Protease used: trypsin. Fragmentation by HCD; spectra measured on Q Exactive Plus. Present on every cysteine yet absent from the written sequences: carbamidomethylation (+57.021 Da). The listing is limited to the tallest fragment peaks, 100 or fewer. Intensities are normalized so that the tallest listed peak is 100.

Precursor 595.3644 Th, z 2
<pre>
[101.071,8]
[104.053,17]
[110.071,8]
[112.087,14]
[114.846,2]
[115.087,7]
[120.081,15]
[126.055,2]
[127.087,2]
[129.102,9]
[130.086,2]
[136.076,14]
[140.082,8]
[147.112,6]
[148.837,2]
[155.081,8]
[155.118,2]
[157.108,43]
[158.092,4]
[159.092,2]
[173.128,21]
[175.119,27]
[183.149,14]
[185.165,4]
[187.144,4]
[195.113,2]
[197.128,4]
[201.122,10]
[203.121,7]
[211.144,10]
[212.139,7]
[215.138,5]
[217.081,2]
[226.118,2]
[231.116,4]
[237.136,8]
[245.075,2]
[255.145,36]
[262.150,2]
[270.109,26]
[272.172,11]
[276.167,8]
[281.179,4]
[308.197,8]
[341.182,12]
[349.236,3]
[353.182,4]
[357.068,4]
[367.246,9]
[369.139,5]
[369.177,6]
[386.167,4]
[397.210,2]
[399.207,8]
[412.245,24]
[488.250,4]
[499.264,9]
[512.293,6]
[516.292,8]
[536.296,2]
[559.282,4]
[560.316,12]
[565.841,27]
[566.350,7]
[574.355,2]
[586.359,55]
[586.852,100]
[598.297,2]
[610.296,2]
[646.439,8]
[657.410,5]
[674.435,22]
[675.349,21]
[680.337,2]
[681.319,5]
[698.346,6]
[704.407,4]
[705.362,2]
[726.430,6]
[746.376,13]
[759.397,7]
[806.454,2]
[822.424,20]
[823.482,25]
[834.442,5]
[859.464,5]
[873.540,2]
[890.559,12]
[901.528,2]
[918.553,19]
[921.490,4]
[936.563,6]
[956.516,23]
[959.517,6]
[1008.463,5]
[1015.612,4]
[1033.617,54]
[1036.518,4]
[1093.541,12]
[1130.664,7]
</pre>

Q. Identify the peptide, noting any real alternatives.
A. RPLPPIPFPR
Match confidence: secure, 99%
Alternatives: none

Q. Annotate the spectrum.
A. y(1) (175.119), y(2) (272.172), y(4) (516.292), y(6) (726.430), y(7) (823.482), y(7)²⁺ (412.245), y(8) (936.563), y(9) (1033.617), b(3) (367.246), b(5)²⁺ (281.179), b(6) (674.435), b(8) (918.553), b(9) (1015.612), y(1)-H2O (157.108), y(1)-NH3 (158.092), y(2)-NH3 (255.145), y(4)-NH3 (499.264), y(7)-NH3 (806.454), b(2)-NH3 (237.136), b(3)-H2O (349.236), b(6)-NH3 (657.410), b(8)-NH3 (901.528), a(6) (646.439), a(8) (890.559), parent-H2O²⁺ (586.359), parent-NH3²⁺ (586.852), internal-PL-CO (183.149), internal-PP (195.113), internal-PL (211.144), internal-PLP (308.197), imm. R-NH3 (112.087), imm. F (120.081)

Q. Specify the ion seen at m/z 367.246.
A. Peak at m/z 367.246, assigned b(3): the first 3 residues (RPL), charge 1+.